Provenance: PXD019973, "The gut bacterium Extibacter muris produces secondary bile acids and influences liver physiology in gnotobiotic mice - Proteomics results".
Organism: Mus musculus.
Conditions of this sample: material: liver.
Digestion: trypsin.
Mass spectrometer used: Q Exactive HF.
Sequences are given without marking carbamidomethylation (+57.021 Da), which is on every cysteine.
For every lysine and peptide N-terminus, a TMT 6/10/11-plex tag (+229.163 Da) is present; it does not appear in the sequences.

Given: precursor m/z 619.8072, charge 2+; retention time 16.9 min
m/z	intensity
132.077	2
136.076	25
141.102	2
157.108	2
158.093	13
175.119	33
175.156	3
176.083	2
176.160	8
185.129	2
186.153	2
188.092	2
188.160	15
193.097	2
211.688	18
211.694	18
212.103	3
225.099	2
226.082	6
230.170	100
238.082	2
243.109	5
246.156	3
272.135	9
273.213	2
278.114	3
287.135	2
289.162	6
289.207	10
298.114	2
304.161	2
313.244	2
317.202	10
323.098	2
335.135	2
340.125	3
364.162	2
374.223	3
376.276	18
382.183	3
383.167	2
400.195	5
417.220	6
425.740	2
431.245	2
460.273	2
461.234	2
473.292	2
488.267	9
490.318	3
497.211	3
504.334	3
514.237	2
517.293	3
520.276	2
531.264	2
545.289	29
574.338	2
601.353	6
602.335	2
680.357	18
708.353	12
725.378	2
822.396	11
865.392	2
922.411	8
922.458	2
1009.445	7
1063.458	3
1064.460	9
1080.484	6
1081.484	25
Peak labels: y1 +R 175.119, y2 +N 289.162, y3 +Q 417.220, y4 +N 531.264, y8 865.392, y9 +G 922.411, b1 +S 317.202, b2 +G 374.223, b3 +G 431.245, b4 +G 488.267, b5 +G 545.289, b6 +Y 708.353, b7 +N 822.396, y1-H2O 157.108, y1-NH3 158.093, y2-NH3 272.135, y3-NH3 400.195, y4-NH3 514.237, a1 289.207, a4 460.273, a5 517.293, a6 680.357, int GGY 278.114, int GYN 335.135, Y immonium 136.076, whole tag 230.170
Best candidate: SGGGGYNQNR [99%]
Modifications: only the fixed ones | Monoisotopic mass: 1237.6003 Da | Precursor mass error: -0.3 ppm | Matched intensity: 60% | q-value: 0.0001 | Species: Mus musculus | Residues whose order the peaks leave open: none